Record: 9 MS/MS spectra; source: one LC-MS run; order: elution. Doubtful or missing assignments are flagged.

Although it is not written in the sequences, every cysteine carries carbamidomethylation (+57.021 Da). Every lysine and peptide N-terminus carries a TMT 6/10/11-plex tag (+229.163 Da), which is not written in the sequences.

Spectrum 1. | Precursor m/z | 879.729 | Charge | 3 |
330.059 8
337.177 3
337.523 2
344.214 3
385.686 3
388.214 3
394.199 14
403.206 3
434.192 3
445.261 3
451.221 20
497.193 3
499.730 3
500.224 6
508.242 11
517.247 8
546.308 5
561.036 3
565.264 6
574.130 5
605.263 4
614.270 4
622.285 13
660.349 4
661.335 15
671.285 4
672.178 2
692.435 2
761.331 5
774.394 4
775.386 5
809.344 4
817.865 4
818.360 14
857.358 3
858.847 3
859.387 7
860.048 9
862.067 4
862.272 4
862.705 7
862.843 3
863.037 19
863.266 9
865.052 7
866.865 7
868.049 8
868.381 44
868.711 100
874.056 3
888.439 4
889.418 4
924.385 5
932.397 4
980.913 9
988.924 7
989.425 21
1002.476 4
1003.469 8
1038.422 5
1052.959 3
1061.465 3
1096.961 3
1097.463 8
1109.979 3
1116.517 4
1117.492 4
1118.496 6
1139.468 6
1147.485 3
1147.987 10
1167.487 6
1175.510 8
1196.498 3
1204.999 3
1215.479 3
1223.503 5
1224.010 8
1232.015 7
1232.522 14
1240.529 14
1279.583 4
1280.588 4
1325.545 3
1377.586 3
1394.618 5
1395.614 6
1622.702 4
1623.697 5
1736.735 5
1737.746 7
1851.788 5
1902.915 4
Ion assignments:
ion	m/z
y5(2+)	337.177
b1	344.214
y6-NH3(2+)	385.686
y6(2+)	394.199
y3	403.206
b2	445.261
y7(2+)	451.221
y8-NH3(2+)	499.730
y4-NH3	500.224
y8(2+)	508.242
y4	517.247
b3	546.308
y9(2+)	565.264
y10(2+)	622.285
b4	660.349
y11-NH3(2+)	671.285
y12(2+)	761.331
b5	774.394
y13(2+)	818.360
y14-NH3(2+)	866.865
parent-NH3(3+)	874.056
b6	888.439
y15(2+)	932.397
y16-NH3(2+)	980.913
y16(2+)	989.425
b7	1002.476
y18(2+)	1096.961
y18(2+) isotope	1097.463
b8	1116.517
y19(2+)	1147.485
b9	1279.583
b9 isotope	1280.588
b10-NH3	1377.586
b10	1394.618
b10 isotope	1395.614
b12	1622.702
b12 isotope	1623.697
b13	1736.735
b13 isotope	1737.746
Putative peptide: NTTNNNNNYN(deam)NNNNNRNNNR
Est. probability: 0.95
Modified residues: deamidation on N10 | Formula: C97[13C]4H158N41[15N]O42 | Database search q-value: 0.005 | Protein match: Ubiquitin carboxyl-terminal hydrolase, putative (PF3D7_0726500, Q8IBJ1) | Residues: 512-531 | Species: Plasmodium falciparum | Order not shown by the fragments: N18-R20

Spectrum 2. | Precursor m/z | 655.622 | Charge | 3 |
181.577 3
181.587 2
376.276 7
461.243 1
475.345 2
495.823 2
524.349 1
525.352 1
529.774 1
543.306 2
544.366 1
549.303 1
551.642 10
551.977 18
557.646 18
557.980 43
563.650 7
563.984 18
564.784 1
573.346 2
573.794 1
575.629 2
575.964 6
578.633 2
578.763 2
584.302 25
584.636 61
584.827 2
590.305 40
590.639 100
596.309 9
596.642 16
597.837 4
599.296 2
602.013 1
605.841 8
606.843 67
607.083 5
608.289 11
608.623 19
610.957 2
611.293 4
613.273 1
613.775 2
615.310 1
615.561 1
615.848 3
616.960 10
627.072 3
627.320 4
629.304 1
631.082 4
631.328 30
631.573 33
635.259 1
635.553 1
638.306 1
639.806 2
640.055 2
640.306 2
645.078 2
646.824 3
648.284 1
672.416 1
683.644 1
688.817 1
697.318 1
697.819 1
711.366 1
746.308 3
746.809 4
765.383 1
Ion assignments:
ion	m/z
y1	376.276
b6-H3PO4(2+)	461.243
y2	475.345
b7-H3PO4(2+)	529.774
y3-H3PO4	544.366
b7(2+)	578.763
b8-H3PO4(2+)	613.273
y7(2+)	635.259
y4-H3PO4	711.366
b10-H3PO4(2+)	746.308
b10-H3PO4(2+) isotope	746.809
b5-H3PO4	765.383
Putative peptide: AYMTS(ph)RHS(ph)S(ph)VK
Est. probability: 0.60
Could also be: AYMT(ph)SRHS(ph)S(ph)VK, probability 0.25
Protein match: Protein CINCH (PF3D7_0407800, Q9U0K8) | Residues: 363-373 | Species: Plasmodium falciparum

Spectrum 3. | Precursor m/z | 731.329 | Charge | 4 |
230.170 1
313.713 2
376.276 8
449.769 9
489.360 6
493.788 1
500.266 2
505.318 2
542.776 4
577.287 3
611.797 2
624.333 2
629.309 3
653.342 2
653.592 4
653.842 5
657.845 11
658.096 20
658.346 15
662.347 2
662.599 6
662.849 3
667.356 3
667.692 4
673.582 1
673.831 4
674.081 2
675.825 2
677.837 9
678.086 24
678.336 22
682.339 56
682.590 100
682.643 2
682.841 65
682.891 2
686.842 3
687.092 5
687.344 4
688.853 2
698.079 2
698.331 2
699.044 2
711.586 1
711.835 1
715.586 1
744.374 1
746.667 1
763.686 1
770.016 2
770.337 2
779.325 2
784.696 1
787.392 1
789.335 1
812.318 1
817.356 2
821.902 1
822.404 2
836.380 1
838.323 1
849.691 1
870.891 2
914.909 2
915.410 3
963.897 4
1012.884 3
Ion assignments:
ion	m/z
tag ion	230.170
y3(2+)	313.713
y1	376.276
y6(2+)	449.769
y2	489.360
b5-H3PO4(2+)	493.788
b3-H3PO4	500.266
b5(2+)	542.776
b6-H3PO4(2+)	577.287
y9(2+)	624.333
b4-H3PO4	629.309
y10(2+)	688.853
y11-NH3(2+)	744.374
y12-H3PO4(2+)	787.392
b9-H3PO4(2+)	789.335
y12(2+)	836.380
b9(2+)	838.323
y13-H3PO4(2+)	870.891
b12-H3PO4(2+)	963.897
b12(2+)	1012.884
Putative peptide: S(ph)NSEKS(ph)S(ph)QEFSDASNHIK
Est. probability: 0.45
Could also be: SNS(ph)EKS(ph)S(ph)QEFSDASNHIK, probability 0.40
Protein match: Multidrug resistance protein 2 (PF3D7_1447900, Q8IKZ6) | Residues: 966-983 | Species: Plasmodium falciparum

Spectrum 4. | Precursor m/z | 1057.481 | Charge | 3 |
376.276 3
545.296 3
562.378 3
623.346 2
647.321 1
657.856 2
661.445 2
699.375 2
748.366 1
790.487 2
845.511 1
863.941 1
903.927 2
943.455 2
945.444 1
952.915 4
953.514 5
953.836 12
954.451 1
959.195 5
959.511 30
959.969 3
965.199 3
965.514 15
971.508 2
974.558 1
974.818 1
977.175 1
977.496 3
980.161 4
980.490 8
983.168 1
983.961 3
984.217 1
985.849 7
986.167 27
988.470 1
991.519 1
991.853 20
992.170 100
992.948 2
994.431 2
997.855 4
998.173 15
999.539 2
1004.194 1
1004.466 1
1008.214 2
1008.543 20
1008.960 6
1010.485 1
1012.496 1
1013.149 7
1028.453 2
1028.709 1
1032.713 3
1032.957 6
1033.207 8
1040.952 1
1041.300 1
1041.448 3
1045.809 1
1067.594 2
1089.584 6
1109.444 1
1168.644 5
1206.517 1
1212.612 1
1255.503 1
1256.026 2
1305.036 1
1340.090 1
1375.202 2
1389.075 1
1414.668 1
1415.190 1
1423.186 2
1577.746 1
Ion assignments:
ion	m/z
y1	376.276
b5(2+)	545.296
y3	562.378
b6(2+)	623.346
b7-H3PO4(2+)	657.856
y4	661.445
b8-H3PO4(2+)	748.366
y5	790.487
b3	845.511
b11-H3PO4(2+)	952.915
b4	974.558
y7	1067.594
b5	1089.584
b13(2+)	1109.444
y8	1168.644
b15-H3PO4(2+)	1206.517
b15(2+)	1255.503
b16(2+)	1305.036
b18-H2O(2+)	1389.075
y11	1577.746
Putative peptide: EKEEDRS(ph)T(ph)NNT(ph)TNYEVSVK
Est. probability: 0.90
Modified residues: phosphorylation on S7, phosphorylation on T8 and phosphorylation on T11 | Formula: C115[13C]12H210N30[15N]3O54P3 | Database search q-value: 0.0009 | Protein match: Major facilitator superfamily domain-containing protein, putative (PF3D7_1428200, Q8ILI3) | Residues: 118-136 | Species: Plasmodium falciparum | Order not shown by the fragments: E1-E3, S7-T8, N9-T11, S17-V18

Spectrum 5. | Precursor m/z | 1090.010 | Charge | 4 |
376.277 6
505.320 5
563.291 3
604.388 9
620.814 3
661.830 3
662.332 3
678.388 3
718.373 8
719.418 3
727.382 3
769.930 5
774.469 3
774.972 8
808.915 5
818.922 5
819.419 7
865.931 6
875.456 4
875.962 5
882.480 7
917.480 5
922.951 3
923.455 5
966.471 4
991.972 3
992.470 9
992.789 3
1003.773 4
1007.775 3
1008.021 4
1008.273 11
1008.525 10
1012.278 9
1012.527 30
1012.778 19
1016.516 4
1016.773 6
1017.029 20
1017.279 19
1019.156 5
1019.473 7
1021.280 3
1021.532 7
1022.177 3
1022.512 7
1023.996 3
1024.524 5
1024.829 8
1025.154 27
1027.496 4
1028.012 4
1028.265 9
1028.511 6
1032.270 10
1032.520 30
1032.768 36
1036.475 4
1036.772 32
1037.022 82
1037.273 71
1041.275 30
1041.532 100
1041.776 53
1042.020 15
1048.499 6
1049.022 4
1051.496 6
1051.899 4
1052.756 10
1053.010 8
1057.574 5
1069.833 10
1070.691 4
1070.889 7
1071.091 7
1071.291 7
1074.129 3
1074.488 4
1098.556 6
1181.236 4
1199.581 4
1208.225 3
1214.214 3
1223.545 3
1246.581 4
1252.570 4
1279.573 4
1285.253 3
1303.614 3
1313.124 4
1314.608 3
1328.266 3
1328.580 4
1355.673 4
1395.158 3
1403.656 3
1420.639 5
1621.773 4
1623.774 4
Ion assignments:
ion	m/z
y1	376.277
y2	505.320
b5(2+)	563.291
y3	604.388
b7-H2O(2+)	661.830
b7-NH3(2+)	662.332
b8-H3PO4(2+)	678.388
b8-H2O(2+)	718.373
y4	719.418
b8(2+)	727.382
y9-H3PO4(2+)	769.930
b9(2+)	808.915
y9(2+)	818.922
y9(2+) isotope	819.419
b10(2+)	865.931
y10(2+)	875.456
y10(2+) isotope	875.962
y5	882.480
b12-H3PO4(2+)	917.480
b11(2+)	922.951
b11(2+) isotope	923.455
b12(2+)	966.471
y13-H3PO4(2+)	1024.524
y7	1098.556
y8	1279.573
y19-H3PO4(2+)	1403.656
Putative peptide: KNS(ph)EQNTIYNNSS(ph)IT(ph)NTIKT(ph)SEYDVEK
Est. probability: 0.35
Could also be: KNS(ph)EQNTIYNNSS(ph)ITNT(ph)IKT(ph)SEYDVEK, probability 0.35; KNS(ph)EQNTIYNNSSIT(ph)NT(ph)IKT(ph)SEYDVEK, probability 0.05

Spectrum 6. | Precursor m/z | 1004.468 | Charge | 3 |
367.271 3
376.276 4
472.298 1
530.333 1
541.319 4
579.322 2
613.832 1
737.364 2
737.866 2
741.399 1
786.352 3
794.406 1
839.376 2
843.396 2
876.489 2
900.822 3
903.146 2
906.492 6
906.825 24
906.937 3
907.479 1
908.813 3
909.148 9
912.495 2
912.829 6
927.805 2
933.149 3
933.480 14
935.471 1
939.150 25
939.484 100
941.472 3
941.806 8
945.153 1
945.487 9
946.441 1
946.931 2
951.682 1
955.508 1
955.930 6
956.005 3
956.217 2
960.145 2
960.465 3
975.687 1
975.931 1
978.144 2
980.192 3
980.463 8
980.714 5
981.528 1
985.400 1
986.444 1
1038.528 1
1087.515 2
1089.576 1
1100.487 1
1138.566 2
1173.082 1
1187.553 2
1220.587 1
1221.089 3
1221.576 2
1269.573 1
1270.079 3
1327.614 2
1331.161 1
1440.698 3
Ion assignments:
ion	m/z
y2(2+)	367.271
y1	376.276
b2	472.298
y5-H3PO4(2+)	530.333
b3-H3PO4	541.319
y5(2+)	579.322
y6-H3PO4(2+)	613.832
y8-H3PO4(2+)	737.364
y8-H3PO4(2+) isotope	737.866
b5-H3PO4	741.399
y8(2+)	786.352
b5	839.376
b6	986.444
b7	1100.487
b17-H3PO4(2+)	1269.573
b17-H3PO4(2+) isotope	1270.079
b9	1327.614
b10	1440.698
Putative peptide: LES(ph)AEFNNIISCS(ph)NET(ph)KK
Est. probability: 0.75
Could also be: LES(ph)AEFNNIIS(ph)CSNET(ph)KK, probability 0.10
Protein match: Uncharacterized protein (PF3D7_0529800, Q8I3H0) | Residues: 746-763 | Species: Plasmodium falciparum

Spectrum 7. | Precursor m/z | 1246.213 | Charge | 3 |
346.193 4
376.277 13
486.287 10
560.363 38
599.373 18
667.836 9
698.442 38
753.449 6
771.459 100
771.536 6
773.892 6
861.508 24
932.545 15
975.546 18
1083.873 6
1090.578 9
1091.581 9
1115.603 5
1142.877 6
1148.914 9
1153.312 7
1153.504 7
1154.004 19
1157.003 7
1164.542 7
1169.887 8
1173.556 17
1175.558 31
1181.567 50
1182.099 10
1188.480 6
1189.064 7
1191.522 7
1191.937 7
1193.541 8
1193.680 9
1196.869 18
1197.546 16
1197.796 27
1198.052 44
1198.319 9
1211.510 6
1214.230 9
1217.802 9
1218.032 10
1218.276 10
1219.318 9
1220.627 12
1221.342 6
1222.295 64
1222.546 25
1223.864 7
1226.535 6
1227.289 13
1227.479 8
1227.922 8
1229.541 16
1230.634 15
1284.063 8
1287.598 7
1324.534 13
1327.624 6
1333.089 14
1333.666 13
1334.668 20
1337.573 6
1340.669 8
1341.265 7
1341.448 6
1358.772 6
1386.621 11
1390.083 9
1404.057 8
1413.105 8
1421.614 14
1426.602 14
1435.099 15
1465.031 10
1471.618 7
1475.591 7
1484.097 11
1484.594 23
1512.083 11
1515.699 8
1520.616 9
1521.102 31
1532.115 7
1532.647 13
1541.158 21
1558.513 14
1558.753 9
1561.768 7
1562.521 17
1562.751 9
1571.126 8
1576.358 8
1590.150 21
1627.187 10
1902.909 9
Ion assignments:
ion	m/z
y1	376.277
b3	486.287
y3	560.363
b4	599.373
b5	698.442
y5-H2O	753.449
y5	771.459
y12(2+)	773.892
b6	861.508
b7	932.545
y7	975.546
y8	1090.578
y8 isotope	1091.581
b9-H3PO4	1115.603
b10	1327.624
y10	1333.666
y10 isotope	1334.668
b12	1515.699
Putative peptide: NAALVYAS(ph)NNGMS(ph)S(ph)NLNNVNEDGFPNPSK
Est. probability: 0.90
Modified residues: phosphorylation on S8, phosphorylation on S13 and phosphorylation on S14 | Formula: C143[13C]8H239N40[15N]2O60P3S | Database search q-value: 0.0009 | Protein match: Niemann-Pick type C1-related protein (NCR1, Q8I266) | Residues: 743-771 | Species: Plasmodium falciparum | Order not shown by the fragments: N1-A3, S8-N10, G11-M12, S13-N17, N18-V19, N20-E21, G23-F24, P25-N26, P27-S28

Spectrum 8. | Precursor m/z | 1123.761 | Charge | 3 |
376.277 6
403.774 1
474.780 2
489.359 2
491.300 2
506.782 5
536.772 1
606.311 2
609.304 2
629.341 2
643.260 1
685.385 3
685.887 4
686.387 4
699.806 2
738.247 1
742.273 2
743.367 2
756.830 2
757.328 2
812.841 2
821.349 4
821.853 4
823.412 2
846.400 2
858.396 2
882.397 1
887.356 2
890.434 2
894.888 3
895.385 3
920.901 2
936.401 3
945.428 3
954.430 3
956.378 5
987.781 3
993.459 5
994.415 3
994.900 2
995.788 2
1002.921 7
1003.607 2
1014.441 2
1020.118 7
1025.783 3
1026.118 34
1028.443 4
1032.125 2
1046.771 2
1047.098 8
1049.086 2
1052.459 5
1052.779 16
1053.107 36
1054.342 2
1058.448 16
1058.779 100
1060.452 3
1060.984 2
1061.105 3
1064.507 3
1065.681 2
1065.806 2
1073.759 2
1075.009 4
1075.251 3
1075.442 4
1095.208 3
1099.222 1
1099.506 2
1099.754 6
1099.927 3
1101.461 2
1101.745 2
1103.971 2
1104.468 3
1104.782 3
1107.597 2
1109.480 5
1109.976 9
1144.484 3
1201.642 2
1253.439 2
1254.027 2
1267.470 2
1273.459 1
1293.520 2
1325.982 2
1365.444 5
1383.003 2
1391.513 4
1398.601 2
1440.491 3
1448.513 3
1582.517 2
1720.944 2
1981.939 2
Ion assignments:
ion	m/z
y1	376.277
y2	491.300
b3	606.311
b8(2+)	643.260
b9(2+)	699.806
y10-H3PO4(2+)	742.273
b4	743.367
b10(2+)	756.830
b10(2+) isotope	757.328
b11-NH3(2+)	812.841
b11(2+)	821.349
b11(2+) isotope	821.853
y5-H3PO4	887.356
b5	890.434
b12(2+)	894.888
b12(2+) isotope	895.385
b13-H2O(2+)	936.401
b14-NH3(2+)	994.415
b14(2+)	1002.921
y6-H3PO4	1054.342
b16(2+)	1109.480
b16(2+) isotope	1109.976
y8-H3PO4	1267.470
y8	1365.444
b9	1398.601
b21-H3PO4(2+)	1448.513
Putative peptide: NFDHFS(ph)NNLNEFTDNVS(ph)S(ph)CS(ph)DK
Est. probability: 0.85
Modified residues: phosphorylation on S6, phosphorylation on S17, phosphorylation on S18 and phosphorylation on S20 | Formula: C124[13C]8H199N33[15N]2O58P4S | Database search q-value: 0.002 | Protein match: Sodium/hydrogen exchanger (PF3D7_1303500, Q8IET0) | Residues: 1038-1059 | Species: Plasmodium falciparum | Order not shown by the fragments: N1-D3, S6-N8, T13-D14, N15-V16, S17-S20

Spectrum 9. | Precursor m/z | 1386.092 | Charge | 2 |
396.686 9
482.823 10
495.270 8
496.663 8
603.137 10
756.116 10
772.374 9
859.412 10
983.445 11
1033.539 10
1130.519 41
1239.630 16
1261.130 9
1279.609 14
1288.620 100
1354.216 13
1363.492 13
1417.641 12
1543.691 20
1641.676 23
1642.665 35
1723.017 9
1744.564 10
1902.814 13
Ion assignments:
ion	m/z
b5-H3PO4	772.374
b6	983.445
b7	1130.519
y11-H3PO4	1543.691
y11	1641.676
y11 isotope	1642.665
Putative peptide: VCDS(ph)VLFPIS(ph)S(ph)YADEENK
Est. probability: 0.45
Could also be: VCDS(ph)VLFPISS(ph)Y(ph)ADEENK, probability 0.05; VCDS(ph)VLFPIS(ph)SY(ph)ADEENK, probability 0.05

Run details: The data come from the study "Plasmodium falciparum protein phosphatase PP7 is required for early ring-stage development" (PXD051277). The sample was taken from Plasmodium falciparum 3D7. The study examines the role of the calcium-dependent phosphatase PP7 in asexual blood-stage Plasmodium falciparum using a rapamycin-inducible DiCre gene disruption line. Schizonts from vehicle (DMSO) and rapamycin-treated PP7-HA:loxP parasites (five replicates each) were pooled into one TMT10plex set for phosphoproteomics, so each run mixes both conditions. Sample details: strain: 3D7 DiCre PP7-HA:loxP; material: schizonts (saponin-lysed parasite pellet); medium: RPMI 1640 with Albumax II in human erythrocytes; extract: SMOAC phosphopeptide enrichment, basic reversed-phase fractionation; tmt channels: vehicle (DMSO) vs rapamycin-induced PP7 disruption, 5 each; fraction: fraction 4. Proteins were digested with trypsin. Fragmentation was carried out by CID, with Orbitrap Eclipse as the instrument.